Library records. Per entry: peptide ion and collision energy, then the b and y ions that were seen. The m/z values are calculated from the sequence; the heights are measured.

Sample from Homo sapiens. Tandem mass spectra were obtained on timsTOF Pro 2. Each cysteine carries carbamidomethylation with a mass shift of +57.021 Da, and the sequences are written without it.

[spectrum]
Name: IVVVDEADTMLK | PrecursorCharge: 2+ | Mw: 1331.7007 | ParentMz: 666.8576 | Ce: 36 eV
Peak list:
391.237=661 y3
492.285=999 y4
607.312=391 y5
678.349=513 y6
807.392=263 y7
922.419=364 y8
1021.487=182 y9
1120.555=500 y10
1186.602=695 b11
1219.624=594 y11

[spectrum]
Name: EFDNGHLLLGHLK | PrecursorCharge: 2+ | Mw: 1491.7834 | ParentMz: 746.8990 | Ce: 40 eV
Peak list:
454.277=536 y4
567.361=525 y5
680.445=927 y6
700.269=752 b6
793.529=999 y7
813.353=721 b7
987.610=690 y9
1039.521=814 b9
1101.653=639 y10
1233.601=433 b11

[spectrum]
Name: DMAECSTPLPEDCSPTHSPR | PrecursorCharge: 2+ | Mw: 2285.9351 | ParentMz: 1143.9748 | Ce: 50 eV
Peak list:
247.075=749 b2
318.112=362 b3
359.204=525 y3
447.154=740 b4
496.263=663 y4
694.217=491 b6
781.395=999 y7
795.265=663 b7
892.318=792 b8
941.426=663 y8
1231.497=810 b11
1282.548=258 y11
1492.685=810 y13

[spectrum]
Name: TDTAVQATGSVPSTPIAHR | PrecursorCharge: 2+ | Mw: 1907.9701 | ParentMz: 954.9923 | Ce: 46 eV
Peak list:
318.130=488 b3
488.235=396 b5
593.352=545 y5
616.294=413 b6
687.331=712 b7
788.378=270 b8
878.484=999 y8
977.553=321 y9
1031.500=580 b11
1064.585=442 y10
1121.606=247 y11
1222.654=419 y12
1293.691=678 y13
1421.750=390 y14

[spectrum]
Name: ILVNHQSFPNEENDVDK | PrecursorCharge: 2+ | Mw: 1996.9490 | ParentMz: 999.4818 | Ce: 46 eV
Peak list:
577.346=503 b5
705.404=344 b6
792.436=999 b7
939.505=772 b8
1059.459=523 y9
1206.527=455 y10
1421.618=475 y12

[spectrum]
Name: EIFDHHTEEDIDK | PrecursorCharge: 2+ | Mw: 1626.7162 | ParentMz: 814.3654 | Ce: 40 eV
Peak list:
748.336=559 y6
779.347=430 b6
849.384=999 y7
1253.507=623 b10
1481.618=526 b12

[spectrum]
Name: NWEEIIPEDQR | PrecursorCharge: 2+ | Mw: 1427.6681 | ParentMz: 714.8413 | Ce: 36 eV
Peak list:
301.130=248 b2
303.178=542 y2
430.172=999 b3
559.215=722 b4
644.300=570 y5
672.299=390 b5
757.384=773 y6
785.383=192 b6
870.468=356 y7
999.511=203 y8
1128.553=299 y9

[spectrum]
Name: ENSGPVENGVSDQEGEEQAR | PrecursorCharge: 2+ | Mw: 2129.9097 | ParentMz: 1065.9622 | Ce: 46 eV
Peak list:
503.257=691 y4
584.267=794 b6
689.321=439 y6
713.310=999 b7
827.353=719 b8
946.422=551 y8
983.443=765 b10
1061.449=588 y9
1070.475=990 b11
1148.481=625 y10
1185.502=738 b12
1304.571=458 y12
1418.614=243 y13
1442.603=476 b14